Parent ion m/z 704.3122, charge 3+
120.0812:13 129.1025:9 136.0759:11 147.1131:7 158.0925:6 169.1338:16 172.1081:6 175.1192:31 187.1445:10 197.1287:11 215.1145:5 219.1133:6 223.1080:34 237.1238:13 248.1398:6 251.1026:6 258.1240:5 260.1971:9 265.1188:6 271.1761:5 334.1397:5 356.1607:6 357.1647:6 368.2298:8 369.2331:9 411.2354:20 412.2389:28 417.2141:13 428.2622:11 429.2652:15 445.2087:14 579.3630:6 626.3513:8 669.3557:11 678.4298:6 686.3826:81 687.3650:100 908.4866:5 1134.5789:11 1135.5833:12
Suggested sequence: SYTYMESDPEDDVYLKR
Posterior probability: 90%
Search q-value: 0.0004
Species: Mus musculus
Precursor neutral mass: 2109.915 Da
Stretches of unproven order: S1-Y2, T3-D8, P9-E10, Y14-K16
Marked peaks: 175.1192: y1, 579.3630: y4, 678.4298: y5, 908.4866: y7, 1134.5789: y9, 251.1026: b2, 158.0925: y1-NH3, 334.1397: b3-H2O, 223.1080: a2, 136.0759: imm. Y, 1135.5833: y9 M+1

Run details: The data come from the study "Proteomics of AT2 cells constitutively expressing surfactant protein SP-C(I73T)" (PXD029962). In terms of species, the sample is from Mus musculus. Sample details: strain: C57BL/6J; material: isolated lung alveolar type 2 cells; genotype: Sftpc I73T knock-in (I73T/CreERT). Enzyme used for proteolysis: trypsin. Measured on Q Exactive HF (HCD).